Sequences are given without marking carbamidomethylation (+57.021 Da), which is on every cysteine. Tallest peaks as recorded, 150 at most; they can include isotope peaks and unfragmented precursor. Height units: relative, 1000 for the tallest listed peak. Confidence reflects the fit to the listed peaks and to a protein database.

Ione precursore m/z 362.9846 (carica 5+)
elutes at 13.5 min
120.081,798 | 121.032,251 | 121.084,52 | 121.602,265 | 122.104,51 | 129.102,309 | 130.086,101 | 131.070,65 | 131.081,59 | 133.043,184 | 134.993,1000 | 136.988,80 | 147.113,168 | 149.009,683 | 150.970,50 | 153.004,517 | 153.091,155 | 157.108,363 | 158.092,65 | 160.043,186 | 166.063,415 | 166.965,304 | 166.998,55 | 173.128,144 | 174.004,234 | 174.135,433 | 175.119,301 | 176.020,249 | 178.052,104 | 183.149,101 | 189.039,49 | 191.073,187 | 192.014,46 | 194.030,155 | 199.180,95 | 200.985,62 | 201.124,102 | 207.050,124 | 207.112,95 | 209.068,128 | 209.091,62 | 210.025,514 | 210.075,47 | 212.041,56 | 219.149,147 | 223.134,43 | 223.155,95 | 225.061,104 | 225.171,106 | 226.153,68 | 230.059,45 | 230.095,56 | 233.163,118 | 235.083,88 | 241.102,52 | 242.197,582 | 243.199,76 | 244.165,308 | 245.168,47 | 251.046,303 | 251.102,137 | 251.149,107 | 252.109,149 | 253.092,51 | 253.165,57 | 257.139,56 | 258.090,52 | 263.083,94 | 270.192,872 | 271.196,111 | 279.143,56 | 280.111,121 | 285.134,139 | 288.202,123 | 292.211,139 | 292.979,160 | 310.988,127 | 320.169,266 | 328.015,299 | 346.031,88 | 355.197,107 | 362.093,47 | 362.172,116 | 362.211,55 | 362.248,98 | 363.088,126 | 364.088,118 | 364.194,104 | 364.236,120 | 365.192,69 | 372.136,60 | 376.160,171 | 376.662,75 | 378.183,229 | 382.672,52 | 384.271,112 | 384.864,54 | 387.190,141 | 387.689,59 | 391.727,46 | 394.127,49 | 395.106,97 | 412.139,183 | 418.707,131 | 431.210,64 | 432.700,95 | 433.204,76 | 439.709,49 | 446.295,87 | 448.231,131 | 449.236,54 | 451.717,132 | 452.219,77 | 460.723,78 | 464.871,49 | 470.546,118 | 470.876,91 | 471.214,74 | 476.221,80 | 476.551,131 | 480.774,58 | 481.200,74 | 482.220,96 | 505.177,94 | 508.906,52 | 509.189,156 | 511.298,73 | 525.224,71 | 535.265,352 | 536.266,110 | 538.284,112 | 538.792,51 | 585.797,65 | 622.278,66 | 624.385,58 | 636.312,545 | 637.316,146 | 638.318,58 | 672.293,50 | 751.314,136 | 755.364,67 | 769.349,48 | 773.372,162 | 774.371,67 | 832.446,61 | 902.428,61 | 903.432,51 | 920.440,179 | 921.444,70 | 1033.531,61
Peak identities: y1+ 175.119, y2+ 288.202, y3+ 448.231, y4+ 535.265, y5+ 636.312, y6+ 773.372, y6++ 387.190, y7+ 920.440, y7++ 460.723, y8+ 1033.531, y9++ 585.797, y11+++ 482.220, b2+ 270.192, y1-H2O+ 157.108, y1-NH3+ 158.092, y3-NH3+ 431.210, y6-H2O+ 755.364, y6-H2O++ 378.183, y7-H2O+ 902.428, y7-H2O++ 451.717, b2-NH3+ 253.165, a2+ 242.197, NHI internal 365.192, PCN internal 372.136, CNH internal 412.139, PCNH internal 509.189, CNHI internal 525.224, PCNHI internal 622.278, PCNHIF internal 769.349, F immonium 120.081, C(cam) immonium 133.043, F immonium isotope 121.084, a2+ isotope 243.199, b2+ isotope 271.196, y6++ isotope 387.689, y3+ isotope 449.236, y7-H2O++ isotope 452.219, y4+ isotope 536.266, y5+ isotope 637.316, y5+ 2nd isotope 638.318, y6+ isotope 774.371, y7-H2O+ isotope 903.432, y7+ isotope 921.444
Best candidate: RLPCNHIFHTSCLR
Conf.: firm
PTMs: only the fixed ones
Formula: C77H123N27O20S2
Theoretical neutral mass: 1809.8879 Da
Error: -0.7 ppm
Explained intensity: 33%
Cleavages seen: 11 of 13
From protein: E3 ubiquitin-protein ligase synoviolin (Syvn1, Q9DBY1)
Location: 304-317
Measured neutral mass: 1809.887 Da
Order not shown by the fragments: R1-L2, C4-N5

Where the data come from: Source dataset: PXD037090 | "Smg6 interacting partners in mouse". Taxon: Mus musculus. The study asks how the NMD endonuclease SMG6 acts in male germ cells and whether it links to the chromatoid body and the piRNA pathway. Testis lysates from adult mice were immunoprecipitated with anti-SMG6, anti-SMG7 or rabbit IgG control, and the bound proteins were identified by mass spectrometry. Conditions of this sample: material: testis lysate; treatment: immunoprecipitation with anti-SMG7. Proteins were proteolysed with trypsin. Acquired on LTQ Orbitrap Elite with HCD.